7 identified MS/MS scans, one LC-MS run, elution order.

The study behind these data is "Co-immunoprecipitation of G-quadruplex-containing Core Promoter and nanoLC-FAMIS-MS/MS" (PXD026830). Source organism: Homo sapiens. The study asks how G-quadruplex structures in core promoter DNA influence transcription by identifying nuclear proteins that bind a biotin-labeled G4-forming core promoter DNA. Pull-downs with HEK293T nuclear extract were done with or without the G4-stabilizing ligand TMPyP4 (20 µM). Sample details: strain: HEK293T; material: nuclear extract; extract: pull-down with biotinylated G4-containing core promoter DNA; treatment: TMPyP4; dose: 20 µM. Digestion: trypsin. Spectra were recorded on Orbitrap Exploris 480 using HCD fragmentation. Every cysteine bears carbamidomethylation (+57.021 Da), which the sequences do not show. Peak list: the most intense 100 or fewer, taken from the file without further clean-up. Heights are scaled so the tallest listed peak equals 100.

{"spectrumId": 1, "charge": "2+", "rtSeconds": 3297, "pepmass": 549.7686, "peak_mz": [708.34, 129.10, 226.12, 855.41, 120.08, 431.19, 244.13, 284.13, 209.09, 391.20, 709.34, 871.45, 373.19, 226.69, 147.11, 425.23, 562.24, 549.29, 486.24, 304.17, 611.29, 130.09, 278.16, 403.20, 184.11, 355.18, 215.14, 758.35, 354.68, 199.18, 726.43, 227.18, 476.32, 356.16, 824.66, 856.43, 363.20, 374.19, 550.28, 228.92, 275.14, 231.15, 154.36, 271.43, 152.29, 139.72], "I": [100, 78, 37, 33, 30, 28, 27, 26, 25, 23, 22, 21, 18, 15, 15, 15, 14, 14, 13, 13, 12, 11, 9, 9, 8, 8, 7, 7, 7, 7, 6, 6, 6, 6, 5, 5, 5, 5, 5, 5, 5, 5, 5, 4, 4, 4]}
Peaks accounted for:
* 120.08 = imm. F
* 129.10 = y1-H2O
* 130.09 = y1-NH3
* 147.11 = y1
* 226.12 = b2-H2O
* 244.13 = b2
* 278.16 = y2
* 284.13 = int PGE
* 354.68 = y6(2+)
* 363.20 = a3
* 373.19 = b3-H2O
* 391.20 = b3
* 425.23 = y3
* 431.19 = int FPGE
* 562.24 = int PGEFM
* 611.29 = y5
* 708.34 = y6
* 709.34 = y6 isotope
* 855.41 = y7
Call: DKFPGEFMK
Probability correct: 0.99
Mods: none
Formula: C51H75N11O14S
Mass error: +1.0 ppm
Protein's organism: Homo sapiens
Neutral mass: 1097.523 Da

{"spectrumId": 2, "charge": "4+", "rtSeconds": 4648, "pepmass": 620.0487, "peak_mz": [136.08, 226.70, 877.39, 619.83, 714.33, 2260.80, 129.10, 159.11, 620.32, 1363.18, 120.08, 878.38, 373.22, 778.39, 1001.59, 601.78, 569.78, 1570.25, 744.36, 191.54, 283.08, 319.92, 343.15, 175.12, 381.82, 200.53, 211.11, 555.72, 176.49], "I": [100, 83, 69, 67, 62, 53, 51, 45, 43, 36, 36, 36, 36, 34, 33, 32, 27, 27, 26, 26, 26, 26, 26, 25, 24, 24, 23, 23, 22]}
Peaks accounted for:
* 120.08 = imm. F
* 136.08 = imm. Y
* 175.12 = y1
* 373.22 = y3
* 569.78 = y10-CH4SO(2+)
* 601.78 = y10(2+)
* 714.33 = b7
* 744.36 = y13(2+)
* 877.39 = b8
Call: VHSFGGEYLVSVCSINAM(ox)HPTR
Probability correct: 0.90
Mods: oxidation on M18
Formula: C107H165N31O33S2
Mass error: +1.2 ppm
Protein's organism: Homo sapiens
Neutral mass: 2476.166 Da

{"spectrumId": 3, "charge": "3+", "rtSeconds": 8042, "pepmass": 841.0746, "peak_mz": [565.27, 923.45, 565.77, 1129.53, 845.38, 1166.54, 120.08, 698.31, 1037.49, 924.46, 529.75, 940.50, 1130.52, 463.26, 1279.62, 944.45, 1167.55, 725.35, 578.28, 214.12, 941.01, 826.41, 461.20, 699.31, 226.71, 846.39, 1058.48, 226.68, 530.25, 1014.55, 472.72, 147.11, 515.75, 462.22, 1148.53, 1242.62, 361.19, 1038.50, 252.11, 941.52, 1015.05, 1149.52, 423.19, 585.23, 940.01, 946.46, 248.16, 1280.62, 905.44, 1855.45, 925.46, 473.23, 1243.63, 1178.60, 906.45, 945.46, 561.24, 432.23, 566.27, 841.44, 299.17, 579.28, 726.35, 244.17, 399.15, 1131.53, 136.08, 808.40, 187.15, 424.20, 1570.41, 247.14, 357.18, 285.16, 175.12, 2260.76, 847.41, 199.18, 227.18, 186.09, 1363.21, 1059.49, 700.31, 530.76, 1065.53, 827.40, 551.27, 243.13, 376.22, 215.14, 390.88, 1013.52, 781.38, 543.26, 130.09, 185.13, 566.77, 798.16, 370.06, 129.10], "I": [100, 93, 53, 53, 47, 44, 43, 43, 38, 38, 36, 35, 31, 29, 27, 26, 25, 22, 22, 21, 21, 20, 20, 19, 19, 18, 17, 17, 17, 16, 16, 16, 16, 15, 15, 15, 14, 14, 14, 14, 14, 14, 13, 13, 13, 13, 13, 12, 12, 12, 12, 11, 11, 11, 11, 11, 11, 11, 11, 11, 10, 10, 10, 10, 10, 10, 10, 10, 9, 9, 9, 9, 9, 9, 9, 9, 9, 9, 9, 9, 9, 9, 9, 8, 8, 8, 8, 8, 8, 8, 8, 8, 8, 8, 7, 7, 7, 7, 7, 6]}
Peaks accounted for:
* 120.08 = imm. F
* 129.10 = y1-H2O
* 130.09 = y1-NH3
* 147.11 = y1
* 185.13 = int AL
* 186.09 = int NA
* 199.18 = int LI-CO
* 214.12 = int VN
* 215.14 = int IE-CO
* 227.18 = int LI
* 243.13 = int IE
* 247.14 = int FV
* 248.16 = y2
* 252.11 = b2
* 285.16 = int VNA
* 299.17 = int NAL
* 357.18 = int IEN
* 361.19 = int FVN
* 376.22 = y3
* 399.15 = b3
* 423.19 = b6(2+)
* 432.23 = int FVNA
* 461.20 = int PTFD
* 462.22 = y8(2+)
* 463.26 = y4
* 472.72 = b7(2+)
* 473.23 = b7(2+) isotope
* 529.75 = b8(2+)
* 530.25 = b8(2+) isotope
* 561.24 = y5-NH3
* 565.27 = b9(2+)
* 565.77 = b9(2+) isotope
* 566.27 = b9(2+) 2nd isotope
* 566.77 = b9(2+) 3rd isotope
* 578.28 = y5
* 579.28 = y5 isotope
* 585.23 = b4
* 698.31 = b5
* 699.31 = b5 isotope
* 700.31 = b5 2nd isotope
* 725.35 = y6
* 726.35 = y6 isotope
* 781.38 = b6-CH4SO
* 808.40 = y7-H2O
* 826.41 = y7
* 845.38 = b6
* 905.44 = y8-H2O
* 906.45 = y8-H2O isotope
* 923.45 = y8
* 924.46 = y8 isotope
* 925.46 = y8 2nd isotope
* 944.45 = b7
* 1037.49 = y9
* 1038.50 = y9 isotope
* 1058.48 = b8
* 1059.49 = b8 isotope
* 1065.53 = b9-CH4SO
* 1129.53 = b9
* 1148.53 = y10-H2O
* 1149.52 = y10-NH3
* 1166.54 = y10
* 1167.55 = y10 isotope
* 1242.62 = b10
* 1243.63 = b10 isotope
* 1279.62 = y11
* 1280.62 = y11 isotope
Call: NHM(ox)WIFVNALIENPTFDSQTK
Probability correct: 0.99
Mods: oxidation on M3
Formula: C114H169N29O34S
Mass error: -3.5 ppm
Protein's organism: Homo sapiens
Neutral mass: 2520.202 Da

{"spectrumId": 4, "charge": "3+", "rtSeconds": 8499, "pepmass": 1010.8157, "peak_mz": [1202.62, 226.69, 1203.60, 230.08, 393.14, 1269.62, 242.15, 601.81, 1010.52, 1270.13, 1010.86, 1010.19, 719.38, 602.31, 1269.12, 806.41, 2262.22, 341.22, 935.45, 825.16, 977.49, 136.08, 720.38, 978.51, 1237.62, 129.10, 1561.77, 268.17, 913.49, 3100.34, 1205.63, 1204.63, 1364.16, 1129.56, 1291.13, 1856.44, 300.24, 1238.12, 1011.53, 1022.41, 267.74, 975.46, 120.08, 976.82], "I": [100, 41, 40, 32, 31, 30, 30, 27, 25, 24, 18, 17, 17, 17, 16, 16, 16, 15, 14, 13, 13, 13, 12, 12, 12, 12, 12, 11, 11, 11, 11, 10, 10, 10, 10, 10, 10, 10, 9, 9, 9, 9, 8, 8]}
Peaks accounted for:
* 120.08 = imm. F
* 129.10 = y1-H2O
* 242.15 = b3
* 268.17 = int IPG
* 341.22 = b4
* 601.81 = y11(2+)
* 602.31 = y11(2+) isotope
* 719.38 = y6
* 720.38 = y6 isotope
* 806.41 = y7
* 935.45 = y8
* 975.46 = b9
* 1202.62 = y11
Call: AAVVLCM(ox)DVGFTM(ox)SNSIPGIESPFEQAK
Probability correct: 0.90
Mods: oxidation on M7 and oxidation on M13
Formula: C131H208N32O44S3
Mass error: +2.3 ppm
Protein's organism: Homo sapiens
Neutral mass: 3029.425 Da

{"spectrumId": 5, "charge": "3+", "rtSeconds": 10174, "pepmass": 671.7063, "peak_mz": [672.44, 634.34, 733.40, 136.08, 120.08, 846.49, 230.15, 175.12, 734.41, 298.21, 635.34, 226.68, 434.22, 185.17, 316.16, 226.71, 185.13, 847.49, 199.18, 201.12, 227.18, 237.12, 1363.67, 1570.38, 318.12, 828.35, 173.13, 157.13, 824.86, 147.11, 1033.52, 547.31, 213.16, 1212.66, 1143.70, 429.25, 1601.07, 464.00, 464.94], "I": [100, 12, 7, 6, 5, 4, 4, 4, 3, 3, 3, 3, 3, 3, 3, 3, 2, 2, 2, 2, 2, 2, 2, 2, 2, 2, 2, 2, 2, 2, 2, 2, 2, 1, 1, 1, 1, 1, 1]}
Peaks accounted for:
* 157.13 = a2
* 173.13 = int SL-CO
* 175.12 = y1
* 185.13 = b2
* 185.17 = int IV-CO
* 199.18 = int II-CO
* 201.12 = int SL
* 213.16 = int IV
* 227.18 = int II
* 298.21 = b3
* 318.12 = y2-NH3
* 434.22 = y3
* 547.31 = y4
* 634.34 = y5
* 635.34 = y5 isotope
* 733.40 = y6
* 846.49 = y7
* 847.49 = y7 isotope
Call: LAIIVDEGGDALLVSLVCR
Probability correct: 0.90
Mods: only the fixed ones
Formula: C88H153N23O28S
Mass error: -0.3 ppm
Protein's organism: Homo sapiens
Neutral mass: 2012.097 Da

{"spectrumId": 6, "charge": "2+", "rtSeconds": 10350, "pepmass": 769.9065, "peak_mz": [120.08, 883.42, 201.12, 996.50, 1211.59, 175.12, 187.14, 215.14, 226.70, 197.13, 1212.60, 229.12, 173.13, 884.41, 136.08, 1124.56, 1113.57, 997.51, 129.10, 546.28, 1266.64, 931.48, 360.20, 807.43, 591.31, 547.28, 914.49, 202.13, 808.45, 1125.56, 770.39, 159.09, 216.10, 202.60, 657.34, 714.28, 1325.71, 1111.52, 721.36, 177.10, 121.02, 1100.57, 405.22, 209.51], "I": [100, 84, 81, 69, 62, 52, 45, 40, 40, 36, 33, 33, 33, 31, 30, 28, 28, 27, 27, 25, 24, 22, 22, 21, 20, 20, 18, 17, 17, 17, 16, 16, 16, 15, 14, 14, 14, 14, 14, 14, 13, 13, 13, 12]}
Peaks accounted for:
* 136.08 = imm. Y
* 159.09 = imm. W
* 173.13 = int LS-CO
* 175.12 = y1
* 187.14 = a2
* 197.13 = b2-H2O
* 201.12 = int LS
* 202.13 = int LS isotope
* 215.14 = b2
* 216.10 = int SQ
* 591.31 = y4
* 883.42 = y6
* 931.48 = b8-NH3
* 996.50 = y7
* 997.51 = y7 isotope
* 1124.56 = y8
* 1125.56 = y8 isotope
* 1211.59 = y9
Call: LTLSQIYEWMVR
Probability correct: 0.99
Mods: none
Formula: C71H111N17O19S
Mass error: +1.4 ppm
Protein's organism: Homo sapiens
Neutral mass: 1537.798 Da

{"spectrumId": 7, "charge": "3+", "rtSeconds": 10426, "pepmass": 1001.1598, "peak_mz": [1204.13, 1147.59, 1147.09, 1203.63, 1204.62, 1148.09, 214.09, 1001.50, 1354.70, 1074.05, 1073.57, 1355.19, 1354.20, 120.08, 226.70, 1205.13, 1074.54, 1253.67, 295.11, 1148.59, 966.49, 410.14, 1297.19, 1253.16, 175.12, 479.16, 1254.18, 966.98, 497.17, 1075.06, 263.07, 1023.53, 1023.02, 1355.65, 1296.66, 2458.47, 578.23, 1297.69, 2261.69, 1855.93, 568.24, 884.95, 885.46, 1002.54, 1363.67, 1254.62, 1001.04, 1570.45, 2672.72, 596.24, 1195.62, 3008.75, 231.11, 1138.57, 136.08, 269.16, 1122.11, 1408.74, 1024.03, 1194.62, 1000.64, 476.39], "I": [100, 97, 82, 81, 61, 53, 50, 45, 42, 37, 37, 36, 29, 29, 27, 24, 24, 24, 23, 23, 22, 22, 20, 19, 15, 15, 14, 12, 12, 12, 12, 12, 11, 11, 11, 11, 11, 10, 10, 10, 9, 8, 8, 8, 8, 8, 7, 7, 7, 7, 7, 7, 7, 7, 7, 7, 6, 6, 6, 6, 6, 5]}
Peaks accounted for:
* 120.08 = imm. F
* 136.08 = imm. Y
* 175.12 = y1
* 231.11 = b2-CH4SO
* 263.07 = int M(ox)D
* 295.11 = b2
* 410.14 = b3
* 479.16 = b4-H2O
* 497.17 = b4
* 578.23 = b5-H2O
* 596.24 = b5
* 884.95 = y14(2+)
* 966.49 = y15(2+)
* 966.98 = y15(2+) isotope
* 1023.02 = y16(2+)
* 1023.53 = y16(2+) isotope
* 1024.03 = y16(2+) 2nd isotope
* 1138.57 = y18-NH3(2+)
* 1147.09 = y18(2+)
* 1147.59 = y18(2+) isotope
* 1148.09 = y18(2+) 2nd isotope
* 1148.59 = y18(2+) 3rd isotope
* 1194.62 = y19-H2O(2+)
* 1203.63 = y19(2+)
* 1204.13 = y19(2+) isotope
* 1204.62 = y19(2+) 2nd isotope
* 1205.13 = y19(2+) 3rd isotope
* 1253.16 = y20(2+)
* 1253.67 = y20(2+) isotope
* 1254.18 = y20(2+) 2nd isotope
* 1296.66 = y21(2+)
* 1354.20 = y22(2+)
* 1354.70 = y22(2+) isotope
* 1355.19 = y22(2+) 2nd isotope
Call: FM(ox)DSVIFTLYNYASNQREEYLLLR
Probability correct: 0.90
Mods: oxidation on M2
Formula: C137H205N33O41S
Mass error: -3.9 ppm
Protein's organism: Homo sapiens
Neutral mass: 3000.458 Da